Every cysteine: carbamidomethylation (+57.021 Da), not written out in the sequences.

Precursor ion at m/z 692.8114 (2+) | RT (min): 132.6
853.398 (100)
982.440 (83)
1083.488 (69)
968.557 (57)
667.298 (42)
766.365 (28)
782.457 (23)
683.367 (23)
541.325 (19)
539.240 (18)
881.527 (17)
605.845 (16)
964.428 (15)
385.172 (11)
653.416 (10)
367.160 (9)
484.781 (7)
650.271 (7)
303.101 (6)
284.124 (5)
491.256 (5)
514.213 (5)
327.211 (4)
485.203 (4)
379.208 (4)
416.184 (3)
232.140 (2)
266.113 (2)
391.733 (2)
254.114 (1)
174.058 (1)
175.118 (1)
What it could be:
1. [Acetyl]-ASTTESVQCFGR - secure, 99%
Mods: acetylation on the N-terminus; Elemental formula: C56H89N17O22S; Theoretical neutral mass: 1383.6089 Da; Precursor error: -0.5 ppm; Bond coverage: 9 of 11; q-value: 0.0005; From protein: 30S ribosomal protein S9, chloroplastic (LOC112274641, A9TGH1); Protein positions: 2-13; Taxon: Physcomitrium patens; Order not shown by the fragments: A1-T3
Fragment assignments:
175.118 y1
232.140 y2
284.124 b3-H2O
379.208 y3
385.172 b4-H2O
514.213 b5-H2O
539.240 y4
650.271 y5-NH3
667.298 y5
766.365 y6
853.398 y7
964.428 y8-H2O
982.440 y8
1083.488 y9

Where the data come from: Sample source (organism): Physcomitrium patens. Digested with trypsin. Note that the instrument was LTQ Orbitrap Velos.